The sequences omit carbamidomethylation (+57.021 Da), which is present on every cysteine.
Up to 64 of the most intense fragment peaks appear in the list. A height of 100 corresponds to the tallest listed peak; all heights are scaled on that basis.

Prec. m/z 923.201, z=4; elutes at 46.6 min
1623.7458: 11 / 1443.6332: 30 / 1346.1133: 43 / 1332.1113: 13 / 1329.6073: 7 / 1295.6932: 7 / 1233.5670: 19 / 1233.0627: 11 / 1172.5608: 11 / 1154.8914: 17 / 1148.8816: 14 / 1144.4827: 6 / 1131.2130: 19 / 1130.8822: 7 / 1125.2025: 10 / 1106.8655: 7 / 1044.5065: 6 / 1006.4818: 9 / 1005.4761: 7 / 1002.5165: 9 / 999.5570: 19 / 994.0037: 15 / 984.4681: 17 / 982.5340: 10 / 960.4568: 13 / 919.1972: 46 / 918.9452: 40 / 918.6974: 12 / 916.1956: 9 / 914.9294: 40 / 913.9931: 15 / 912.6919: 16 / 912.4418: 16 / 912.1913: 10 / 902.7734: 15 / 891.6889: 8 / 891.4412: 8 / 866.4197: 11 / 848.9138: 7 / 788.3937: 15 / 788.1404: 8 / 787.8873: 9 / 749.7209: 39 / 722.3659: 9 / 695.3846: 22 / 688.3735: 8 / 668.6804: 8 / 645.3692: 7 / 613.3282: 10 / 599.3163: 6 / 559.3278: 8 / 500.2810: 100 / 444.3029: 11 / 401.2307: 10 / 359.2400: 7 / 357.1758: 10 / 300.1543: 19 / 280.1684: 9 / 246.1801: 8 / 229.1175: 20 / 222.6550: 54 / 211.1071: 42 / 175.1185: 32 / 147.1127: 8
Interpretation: (+42.01)-SVAGGEIRGDTGGEDTAAPGRFSFSPEPTLEDIRR
Estimated confidence: good, 90%
Close rivals: nothing close
Molecular formula: C156H245N47O57 | Theoretical neutral mass: 3688.7717 Da | Bonds covered: 13 of 34 | Protein: dCTP pyrophosphatase 1 (DCTPP1, Q9H773) | Location: 2-36 | Organism: Homo sapiens
Assigned peaks:
175.1185  y_1
444.3029  y_3
222.6550  y_3 2+
559.3278  y_4
280.1684  y_4 2+
688.3735  y_5
401.2307  y_6 2+
999.5570  y_8
500.2810  y_8 2+
613.3282  y_10 2+
1002.5165  y_17 2+
668.6804  y_17 3+
749.7209  y_20 3+
902.7734  y_25 3+
1130.8822  y_32 3+
229.1175  b_2
300.1543  b_3
357.1758  b_4
984.4681  b_10
1443.6332  b_15
1233.0627  b_25 2+
1346.1133  b_27 2+
1623.7458  b_32 2+
1172.5608  b_34 3+
982.5340  y_8-NH3
994.0037  y_17-NH3 2+
211.1071  b_2-H2O
918.6974  precursor-H2O 4+
918.9452  precursor-NH3 4+
919.1972  precursor-NH3 4+ M+1
1131.2130  y_32 3+ M+1
1233.5670  b_25 2+ M+1

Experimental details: Origin (species): Homo sapiens. Sample details: clinical group: histologically normal; time: fetal; material: testis; extract: basic reversed-phase peptide fractionation; method: basic reversed-phase fractionation, LTQ Orbitrap Elite; fraction: 14. The proteins had been digested by trypsin. The data were collected using HCD fragmentation.